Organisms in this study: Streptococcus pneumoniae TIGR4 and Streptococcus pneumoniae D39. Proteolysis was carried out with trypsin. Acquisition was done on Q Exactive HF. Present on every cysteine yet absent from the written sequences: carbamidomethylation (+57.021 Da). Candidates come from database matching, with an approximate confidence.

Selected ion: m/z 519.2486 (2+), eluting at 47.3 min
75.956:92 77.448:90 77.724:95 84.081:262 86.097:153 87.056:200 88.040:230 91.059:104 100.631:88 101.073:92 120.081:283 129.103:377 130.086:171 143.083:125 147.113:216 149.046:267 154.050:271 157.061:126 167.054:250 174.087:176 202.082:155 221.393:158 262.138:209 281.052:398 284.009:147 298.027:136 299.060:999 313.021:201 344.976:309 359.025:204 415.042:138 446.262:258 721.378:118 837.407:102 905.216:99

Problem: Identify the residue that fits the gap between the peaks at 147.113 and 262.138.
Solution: gap=115.025; residue=aspartate (D); residue mass=115.027

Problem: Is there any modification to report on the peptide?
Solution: No modification to report.

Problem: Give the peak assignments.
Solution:
mz,ion
147.11,y1
262.14,y2
446.26,y4
721.38,y6
202.08,b2
129.10,y1-H2O
130.09,y1-NH3
87.06,a1
174.09,a2
84.08,imm(K-NH3)
86.10,imm(L/I)
88.04,imm(D)
120.08,imm(F)

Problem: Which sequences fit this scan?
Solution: NSDFQALDK - very strong, 99%

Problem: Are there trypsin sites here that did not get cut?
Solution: It has none.